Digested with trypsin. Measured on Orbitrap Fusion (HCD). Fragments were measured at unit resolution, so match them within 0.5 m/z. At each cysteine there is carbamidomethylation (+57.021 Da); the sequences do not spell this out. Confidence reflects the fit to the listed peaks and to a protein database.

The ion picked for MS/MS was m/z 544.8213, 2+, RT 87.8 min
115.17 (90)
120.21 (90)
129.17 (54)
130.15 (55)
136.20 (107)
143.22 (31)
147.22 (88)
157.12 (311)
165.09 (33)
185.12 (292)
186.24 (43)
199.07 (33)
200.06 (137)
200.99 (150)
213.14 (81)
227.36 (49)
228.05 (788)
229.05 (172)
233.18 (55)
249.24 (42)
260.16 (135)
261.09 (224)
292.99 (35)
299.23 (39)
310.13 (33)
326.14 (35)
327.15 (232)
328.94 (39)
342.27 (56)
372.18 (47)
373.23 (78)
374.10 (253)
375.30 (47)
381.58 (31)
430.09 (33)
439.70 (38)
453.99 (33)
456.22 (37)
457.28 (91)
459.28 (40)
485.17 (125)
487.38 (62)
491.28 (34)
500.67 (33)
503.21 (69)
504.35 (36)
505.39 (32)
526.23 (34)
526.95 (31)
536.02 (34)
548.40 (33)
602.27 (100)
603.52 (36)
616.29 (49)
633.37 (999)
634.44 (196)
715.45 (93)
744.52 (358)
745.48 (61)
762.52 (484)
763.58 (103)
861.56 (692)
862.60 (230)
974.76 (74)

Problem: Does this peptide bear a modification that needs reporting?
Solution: Yes. The peptide carries the following: carbamylation on the N-terminus.

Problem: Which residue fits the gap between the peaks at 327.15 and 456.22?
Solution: Taking the difference yields 129.07, in agreement with glutamate (E), residue mass 129.04.

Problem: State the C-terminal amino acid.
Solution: It is lysine (K).

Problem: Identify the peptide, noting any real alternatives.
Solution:
* (carb)-AIVEPYILK (0.85)

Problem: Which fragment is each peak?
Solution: {"b1": 115.17, "y1-H2O": 129.17, "y1-NH3": 130.15, "Y immonium": 136.20, "y1": 147.22, "a2": 200.06, "b2": 228.05, "y2": 260.16, "a3": 299.23, "b3": 327.15, "y3": 373.23, "b4": 456.22, "y5-NH3": 616.29, "y5": 633.37, "y5 13C": 634.44, "y6": 762.52, "y6 13C": 763.58, "y7": 861.56, "y7 13C": 862.60, "y8": 974.76}

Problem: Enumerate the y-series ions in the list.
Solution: y1, y2, y3, y5, y6, y7 and y8.

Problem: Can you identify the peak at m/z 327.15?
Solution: m/z 327.15 is labelled b3, which refers to the first 3 residues (AIV), charge 1+.

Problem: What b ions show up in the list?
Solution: b1, b2, b3 and b4.